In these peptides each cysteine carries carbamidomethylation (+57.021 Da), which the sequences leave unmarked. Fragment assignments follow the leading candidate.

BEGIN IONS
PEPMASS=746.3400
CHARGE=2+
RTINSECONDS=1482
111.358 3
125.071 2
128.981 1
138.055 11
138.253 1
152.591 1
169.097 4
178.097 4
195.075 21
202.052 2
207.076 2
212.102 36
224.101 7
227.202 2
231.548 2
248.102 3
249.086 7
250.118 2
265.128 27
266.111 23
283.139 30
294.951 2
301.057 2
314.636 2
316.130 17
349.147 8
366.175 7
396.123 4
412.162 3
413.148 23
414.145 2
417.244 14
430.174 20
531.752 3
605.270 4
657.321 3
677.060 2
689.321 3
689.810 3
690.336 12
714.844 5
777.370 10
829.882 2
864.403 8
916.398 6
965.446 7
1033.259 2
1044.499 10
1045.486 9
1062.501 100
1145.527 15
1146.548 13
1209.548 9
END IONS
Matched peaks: 417.244 y4, 690.336 y7 +GSE, 777.370 y8 +S, 864.403 y9 +S, 965.446 y10 +T, 1062.501 y11 +P, 531.752 y11^2, 1209.548 y12 +M[+15.9949], 605.270 y12^2, 689.321 y14^2 +PA, 212.102 b2 +NP, 283.139 b3 +A, 430.174 b4 +M[+15.9949], 1044.499 y11-18, 1045.486 y11-17, 657.321 y14-64^2, 195.075 b2-17, 265.128 b3-18, 266.111 b3-17, 366.175 b4-64, 412.162 b4-18, 413.148 b4-17, 169.097 int(PA), 316.130 int(PAM[+15.9949])
Leading candidate: NPAM[+15.9949]PTSSGSEGNVK (confidence 99%)
Mods: oxidation on M4
Monoisotopic mass: 1490.6671 Da
Matched intensity: 77%
Protein: Caspase-1 (CASP1, P29466)
Order taken from the database: G9-E11, G12-K15

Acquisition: The sample originates from Homo sapiens. Frag. method: HCD.